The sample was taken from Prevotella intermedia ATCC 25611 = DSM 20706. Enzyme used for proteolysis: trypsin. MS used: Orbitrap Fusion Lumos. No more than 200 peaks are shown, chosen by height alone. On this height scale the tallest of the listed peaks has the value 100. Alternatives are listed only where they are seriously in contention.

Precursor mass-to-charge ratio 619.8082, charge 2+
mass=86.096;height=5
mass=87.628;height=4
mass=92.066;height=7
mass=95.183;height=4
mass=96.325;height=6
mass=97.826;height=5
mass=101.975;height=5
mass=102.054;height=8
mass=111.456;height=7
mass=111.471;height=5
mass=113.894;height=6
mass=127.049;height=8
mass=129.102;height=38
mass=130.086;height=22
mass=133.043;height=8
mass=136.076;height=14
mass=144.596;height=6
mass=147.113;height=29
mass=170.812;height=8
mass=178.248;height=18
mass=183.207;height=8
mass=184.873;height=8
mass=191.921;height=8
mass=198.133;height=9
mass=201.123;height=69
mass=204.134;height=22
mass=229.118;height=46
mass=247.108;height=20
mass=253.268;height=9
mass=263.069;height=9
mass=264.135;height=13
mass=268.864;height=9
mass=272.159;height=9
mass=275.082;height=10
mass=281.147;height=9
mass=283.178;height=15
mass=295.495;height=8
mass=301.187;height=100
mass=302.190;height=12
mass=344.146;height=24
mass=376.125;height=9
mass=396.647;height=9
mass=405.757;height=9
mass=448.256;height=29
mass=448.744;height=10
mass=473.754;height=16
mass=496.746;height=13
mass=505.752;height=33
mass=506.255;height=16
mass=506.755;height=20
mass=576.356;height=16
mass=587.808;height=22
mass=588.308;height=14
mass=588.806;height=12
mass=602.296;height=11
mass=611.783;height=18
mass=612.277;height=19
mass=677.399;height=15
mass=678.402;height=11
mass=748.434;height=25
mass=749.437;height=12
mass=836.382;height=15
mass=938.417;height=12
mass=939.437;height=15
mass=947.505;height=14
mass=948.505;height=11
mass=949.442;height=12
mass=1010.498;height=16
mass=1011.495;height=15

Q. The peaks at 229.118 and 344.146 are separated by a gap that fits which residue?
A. The gap equals 115.028 and corresponds to aspartate (D), which has a residue mass of 115.027.

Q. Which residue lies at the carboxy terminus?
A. Lysine, written K.

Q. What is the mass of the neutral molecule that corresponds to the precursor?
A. Evaluating 2 × (m/z − 1.00728) gives 1237.602 Da.

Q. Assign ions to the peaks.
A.
- immonium E, 102.054
- y1-18, 129.102
- y1-17, 130.086
- y1, 147.113
- a2, 201.123
- y2, 204.134
- b2, 229.118
- internal-DM(+15.99), 263.069
- y3-18, 283.178
- y3, 301.187
- y3 13C, 302.190
- b3, 344.146
- y4, 448.256
- y9-64^2, 473.754
- y9-18^2, 496.746
- y9^2, 505.752
- y9^2 13C, 506.255
- y9^2 13C2, 506.755
- y5, 576.356
- p-64^2, 587.808
- p-64^2 13C, 588.308
- p-64^2 13C2, 588.806
- y6, 677.399
- y6 13C, 678.402
- y7, 748.434
- y7 13C, 749.437
- y9, 1010.498
- y9 13C, 1011.495

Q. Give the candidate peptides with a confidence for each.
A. VEDM(+15.99)ATKFPGK - 99%

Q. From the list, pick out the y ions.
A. y1, y2, y3, y4, y5, y6, y7 and y9.

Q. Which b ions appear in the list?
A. b2 and b3.

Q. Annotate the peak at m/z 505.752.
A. The ion at m/z 505.752 is y9^2, corresponding to the last 9 residues (DMATKFPGK), charge 2+.

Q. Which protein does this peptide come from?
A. Glutamate dehydrogenase (CUB97_03070, A0A2M8M818), residues 290 to 300 (shared; other genes: 4).